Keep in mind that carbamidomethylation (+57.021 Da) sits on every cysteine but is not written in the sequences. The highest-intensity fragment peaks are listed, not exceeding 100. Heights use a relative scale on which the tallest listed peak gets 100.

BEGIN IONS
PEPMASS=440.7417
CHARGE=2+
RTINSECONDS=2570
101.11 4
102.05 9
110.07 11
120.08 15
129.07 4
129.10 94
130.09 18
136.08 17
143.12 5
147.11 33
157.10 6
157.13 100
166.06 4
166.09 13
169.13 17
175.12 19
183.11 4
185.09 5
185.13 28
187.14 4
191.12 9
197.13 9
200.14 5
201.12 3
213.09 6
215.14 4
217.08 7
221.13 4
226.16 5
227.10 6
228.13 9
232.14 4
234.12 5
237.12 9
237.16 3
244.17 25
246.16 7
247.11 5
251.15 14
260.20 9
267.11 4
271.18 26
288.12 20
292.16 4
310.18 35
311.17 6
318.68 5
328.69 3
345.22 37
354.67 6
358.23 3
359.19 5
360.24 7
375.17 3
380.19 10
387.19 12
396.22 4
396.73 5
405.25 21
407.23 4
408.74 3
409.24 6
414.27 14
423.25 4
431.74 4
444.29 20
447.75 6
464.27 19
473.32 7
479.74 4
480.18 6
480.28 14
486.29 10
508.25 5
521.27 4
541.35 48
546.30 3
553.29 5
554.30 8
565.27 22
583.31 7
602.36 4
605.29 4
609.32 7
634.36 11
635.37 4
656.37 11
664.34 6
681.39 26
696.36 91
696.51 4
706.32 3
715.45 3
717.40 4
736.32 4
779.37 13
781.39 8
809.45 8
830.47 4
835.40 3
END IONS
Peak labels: 147.11 y1; 310.18 y2; 409.24 y3; 480.28 y4; 609.32 y5; 696.36 y6; 185.13 b2; 129.10 y1-H2O; 130.09 y1-NH3; 292.16 y2-H2O; 396.22 y7-H2O++; 157.13 a2; 244.17 a3; 288.12 int(SEA); 387.19 int(SEAV); 101.11 immonium K; 102.05 immonium E; 136.08 immonium Y
Match: ALSEAVYK
Estimated confidence: confident
Mods: none
Elemental formula: C40H65N9O13
Calculated monoisotopic mass: 879.4702 Da
Precursor mass error: -1.5 ppm
Share of listed intensity explained: 43%
Cleavages seen: 6 of 7
Precursor neutral mass: 879.469 Da
Residues whose order the peaks leave open: A1-L2

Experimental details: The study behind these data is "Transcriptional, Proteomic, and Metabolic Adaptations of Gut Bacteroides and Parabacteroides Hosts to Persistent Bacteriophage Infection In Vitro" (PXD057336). The digestion used trypsin. Fragmentation was carried out by HCD, with Orbitrap Exploris 480 as the instrument.